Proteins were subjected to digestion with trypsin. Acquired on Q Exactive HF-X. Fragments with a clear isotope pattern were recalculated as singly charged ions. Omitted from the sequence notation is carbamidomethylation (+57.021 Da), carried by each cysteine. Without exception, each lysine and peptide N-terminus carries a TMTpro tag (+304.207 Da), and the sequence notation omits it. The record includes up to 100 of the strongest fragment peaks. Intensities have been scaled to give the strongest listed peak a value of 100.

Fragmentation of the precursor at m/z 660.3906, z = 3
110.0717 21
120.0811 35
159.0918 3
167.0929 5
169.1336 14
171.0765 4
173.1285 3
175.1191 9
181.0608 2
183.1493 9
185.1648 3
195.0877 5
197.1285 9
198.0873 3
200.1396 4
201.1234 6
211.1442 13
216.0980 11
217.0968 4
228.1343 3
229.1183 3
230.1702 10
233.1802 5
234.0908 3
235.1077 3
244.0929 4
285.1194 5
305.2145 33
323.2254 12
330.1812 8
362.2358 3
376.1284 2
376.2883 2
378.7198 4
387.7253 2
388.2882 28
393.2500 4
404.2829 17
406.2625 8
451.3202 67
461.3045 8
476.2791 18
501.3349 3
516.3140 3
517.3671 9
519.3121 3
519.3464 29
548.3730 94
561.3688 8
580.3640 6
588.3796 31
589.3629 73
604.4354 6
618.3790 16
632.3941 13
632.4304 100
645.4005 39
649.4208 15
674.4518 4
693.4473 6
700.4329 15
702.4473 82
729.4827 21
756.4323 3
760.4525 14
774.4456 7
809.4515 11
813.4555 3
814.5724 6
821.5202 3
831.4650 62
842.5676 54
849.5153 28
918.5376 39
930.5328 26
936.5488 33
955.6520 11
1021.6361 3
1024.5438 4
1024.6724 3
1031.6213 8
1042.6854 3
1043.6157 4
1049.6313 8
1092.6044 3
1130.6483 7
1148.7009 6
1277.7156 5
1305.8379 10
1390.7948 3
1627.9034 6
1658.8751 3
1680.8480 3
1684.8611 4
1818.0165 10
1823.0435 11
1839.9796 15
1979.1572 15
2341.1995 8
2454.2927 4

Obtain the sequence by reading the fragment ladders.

Precursor record: m/z 660.3906 | charge 3+ | neutral mass 1978.150 Da.

y ions: C-terminus first, starting mass water plus a proton (19.018):
y1 451.3202: +432.3024 = K(+304.21)
y2 588.3796: +137.0594 = H
y3 645.4005: +57.0209 = G
y4 774.4456: +129.0451 = E
y5 831.4650: +57.0194 = G
y6 930.5328: +99.0678 = V
y7 1043.6157: +113.0829 = L/I
y8 1130.6483: +87.0326 = S
y9 1277.7156: +147.0673 = F
y10 1390.7948: +113.0792 = L/I
Subtract the last y ion from the whole peptide (MH+): 588.36 = tentatively Q + R, after taking off the terminal +304.21, order unknown

b-ion series, N-terminus onward, starting at 1.007 (a proton):
b1 362.2358: +361.2285 = G with the terminal +304.21
b2 476.2791: +114.0433 = N
b3 589.3629: +113.0838 = L/I
b4 702.4473: +113.0844 = L/I
b5 849.5153: +147.0680 = F
b6 936.5488: +87.0335 = S
b7 1049.6313: +113.0825 = L/I
b8 1148.7009: +99.0696 = V

The peptide GNILFSLVGEGHK is the match, with a theoretical mass of 1978.150 Da. Note that the steps do not separate L from I.

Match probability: 0.99
Interpreted peaks: b4 = 702.4473, b3 = 589.3629, y1 = 451.3202, y5 = 831.4650, b6-H2O = 918.5376, y3 = 645.4005, imm(F) = 120.0811, b6 = 936.5488, tag ion = 305.2145, y2 = 588.3796, b5 = 849.5153, y6 = 930.5328, imm(H) = 110.0717, b2 = 476.2791, precursor = 1979.1572, b7 = 1049.6313, b7-H2O = 1031.6213, a3 = 561.3688, y4 = 774.4456, y8 = 1130.6483, b8 = 1148.7009, int(SL) = 201.1234, y9 = 1277.7156, int(GH) = 195.0877, int(GH-CO) = 167.0929, int(NI-CO) = 200.1396, int(FS-H2O) = 217.0968, int(GEG) = 244.0929, a4 = 674.4518, y4-H2O^2+ = 378.7198, y7 = 1043.6157, y10 = 1390.7948, int(FS) = 235.1077, a5 = 821.5202, b1 = 362.2358, a7 = 1021.6361, int(SL-CO) = 173.1285, y4-H2O = 756.4323, y5-H2O = 813.4555, int(NI) = 228.1343, y4^2+ = 387.7253